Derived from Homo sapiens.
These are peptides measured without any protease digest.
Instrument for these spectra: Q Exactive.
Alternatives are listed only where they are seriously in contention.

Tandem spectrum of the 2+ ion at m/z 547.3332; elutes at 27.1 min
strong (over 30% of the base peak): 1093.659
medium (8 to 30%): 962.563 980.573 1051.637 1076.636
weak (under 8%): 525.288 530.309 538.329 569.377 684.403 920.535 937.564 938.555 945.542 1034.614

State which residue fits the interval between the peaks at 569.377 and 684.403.
Gap: 115.026 | Match: aspartate (D) | Residue mass: 115.027

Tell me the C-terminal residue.
Residue: leucine or isoleucine (L/I).

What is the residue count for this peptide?
Number of residues: 9.

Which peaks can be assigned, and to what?
569.377 y5 | 684.403 y6 | 937.564 y8 | 525.288 b4 | 962.563 b8 | 920.535 y8-NH3 | 945.542 b8-NH3 | 538.329 p-H2O^2+ | 1093.659 p

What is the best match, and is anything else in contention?
RPRDALPRL (confidence 0.99)